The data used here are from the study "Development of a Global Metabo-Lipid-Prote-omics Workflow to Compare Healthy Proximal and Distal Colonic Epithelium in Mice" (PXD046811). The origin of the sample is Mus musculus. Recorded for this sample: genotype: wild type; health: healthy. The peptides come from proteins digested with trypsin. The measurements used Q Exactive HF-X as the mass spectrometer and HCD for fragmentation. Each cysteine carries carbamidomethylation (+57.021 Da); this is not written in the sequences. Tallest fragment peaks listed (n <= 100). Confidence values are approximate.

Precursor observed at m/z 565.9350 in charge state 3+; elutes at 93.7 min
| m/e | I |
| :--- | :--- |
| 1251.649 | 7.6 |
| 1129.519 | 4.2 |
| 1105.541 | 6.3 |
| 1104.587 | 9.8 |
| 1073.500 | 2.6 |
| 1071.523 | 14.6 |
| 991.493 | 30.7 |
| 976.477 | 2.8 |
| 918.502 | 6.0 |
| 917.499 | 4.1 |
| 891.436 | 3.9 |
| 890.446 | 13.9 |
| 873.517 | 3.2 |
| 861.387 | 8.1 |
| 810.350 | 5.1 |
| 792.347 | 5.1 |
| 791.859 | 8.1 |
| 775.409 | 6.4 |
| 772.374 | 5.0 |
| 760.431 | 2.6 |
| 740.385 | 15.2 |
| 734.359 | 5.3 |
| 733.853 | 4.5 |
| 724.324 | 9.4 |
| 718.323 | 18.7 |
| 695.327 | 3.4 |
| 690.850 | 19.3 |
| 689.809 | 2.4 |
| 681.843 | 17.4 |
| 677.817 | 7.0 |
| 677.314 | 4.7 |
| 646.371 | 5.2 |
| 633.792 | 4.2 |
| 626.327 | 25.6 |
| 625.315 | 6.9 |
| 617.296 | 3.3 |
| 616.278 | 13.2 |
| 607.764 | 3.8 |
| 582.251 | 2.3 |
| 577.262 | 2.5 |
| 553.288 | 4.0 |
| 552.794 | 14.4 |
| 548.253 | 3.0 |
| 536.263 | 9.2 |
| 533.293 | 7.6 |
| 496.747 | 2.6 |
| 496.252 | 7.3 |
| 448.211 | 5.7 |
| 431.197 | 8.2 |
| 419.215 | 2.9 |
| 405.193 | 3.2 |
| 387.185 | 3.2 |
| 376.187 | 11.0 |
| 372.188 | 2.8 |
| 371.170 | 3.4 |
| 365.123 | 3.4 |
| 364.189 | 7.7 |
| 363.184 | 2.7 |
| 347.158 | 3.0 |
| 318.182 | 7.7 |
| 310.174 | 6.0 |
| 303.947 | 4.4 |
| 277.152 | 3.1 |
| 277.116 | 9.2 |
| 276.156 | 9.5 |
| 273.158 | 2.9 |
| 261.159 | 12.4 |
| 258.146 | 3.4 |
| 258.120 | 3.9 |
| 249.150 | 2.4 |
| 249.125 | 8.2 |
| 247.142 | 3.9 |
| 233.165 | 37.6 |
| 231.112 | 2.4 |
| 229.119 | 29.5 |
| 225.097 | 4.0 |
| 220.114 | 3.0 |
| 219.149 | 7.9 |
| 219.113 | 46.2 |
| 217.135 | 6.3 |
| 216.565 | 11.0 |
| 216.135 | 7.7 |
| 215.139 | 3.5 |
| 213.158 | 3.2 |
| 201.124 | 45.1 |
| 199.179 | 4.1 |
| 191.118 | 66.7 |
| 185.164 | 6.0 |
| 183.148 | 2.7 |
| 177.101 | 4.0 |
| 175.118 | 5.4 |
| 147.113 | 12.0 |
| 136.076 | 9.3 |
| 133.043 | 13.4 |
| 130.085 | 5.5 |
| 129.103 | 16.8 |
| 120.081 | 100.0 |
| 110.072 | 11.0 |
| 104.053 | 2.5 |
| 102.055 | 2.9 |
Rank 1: LFGFCPLHFEGSER
Estimated confidence: near certain, 99%
Alternatives: none close
PTMs: only the fixed ones | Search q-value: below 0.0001 | From protein: Macrophage mannose receptor 1 (Mrc1, Q61830) | Position in protein: 205-218 | Taxon: Mus musculus | Neutral mass: 1694.783 Da
Interpreted peaks: immonium E = 102.055, immonium H = 110.072, immonium F = 120.081, immonium C(cam) = 133.043, y1 = 175.118, a2 = 233.165, b2 = 261.159, b3 = 318.182, y7^2 = 431.197, y4 = 448.211, y9^2 = 536.263, y5 = 577.262, y10-NH3^2 = 607.764, y10^2 = 616.278, y11^2 = 689.809, y12^2 = 718.323, y6 = 724.324, y13^2 = 791.859, y7 = 861.387, y9 = 1071.523
Probably mixed in: AFVEFLTDEIKEEK (3+), giving y1 = 147.113, b2 = 219.113, y2 = 276.156, y4 = 533.293, y5 = 646.371, y7 = 890.446, y8 = 991.493, y10 = 1251.649